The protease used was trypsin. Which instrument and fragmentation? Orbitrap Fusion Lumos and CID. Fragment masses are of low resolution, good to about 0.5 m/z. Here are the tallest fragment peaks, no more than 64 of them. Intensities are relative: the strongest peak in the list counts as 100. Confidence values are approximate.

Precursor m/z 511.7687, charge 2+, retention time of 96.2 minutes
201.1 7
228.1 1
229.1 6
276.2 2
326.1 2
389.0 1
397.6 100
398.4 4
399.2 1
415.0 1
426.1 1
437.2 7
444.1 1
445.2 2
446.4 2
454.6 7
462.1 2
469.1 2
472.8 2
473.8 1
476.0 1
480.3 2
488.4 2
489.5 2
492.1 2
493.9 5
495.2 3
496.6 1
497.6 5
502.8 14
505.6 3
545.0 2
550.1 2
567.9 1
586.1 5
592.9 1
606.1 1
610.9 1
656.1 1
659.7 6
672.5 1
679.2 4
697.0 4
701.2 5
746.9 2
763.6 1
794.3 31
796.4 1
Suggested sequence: DLPFIFDR
Chance of being right: 0.99
Also possible: none close
Modifications: none
Elemental formula: C49H71N11O13
Calculated mass: 1021.5233 Da
Mass error: -0.4 ppm
Intensity explained: 69%
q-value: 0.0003
Residues whose order the peaks leave open: D1-L2, F6-R8
Assigned peaks:
201.1 7 a2
228.1 1 none
229.1 6 b2
276.2 2 none
326.1 2 none
389.0 1 none
397.6 100 y6++
398.4 4 none
399.2 1 none
415.0 1 none
426.1 1 none
437.2 7 y3
444.1 1 none
445.2 2 none
446.4 2 none
454.6 7 none
462.1 2 none
469.1 2 none
472.8 2 none
473.8 1 none
476.0 1 none
480.3 2 none
488.4 2 none
489.5 2 none
492.1 2 none
493.9 5 none
495.2 3 none
496.6 1 none
497.6 5 none
502.8 14 prec-H2O++
505.6 3 none
545.0 2 none
550.1 2 y4
567.9 1 none
586.1 5 b5
592.9 1 none
606.1 1 none
610.9 1 none
656.1 1 none
659.7 6 none
672.5 1 none
679.2 4 y5-H2O
697.0 4 y5
701.2 5 none
746.9 2 none
763.6 1 none
794.3 31 y6
796.4 1 none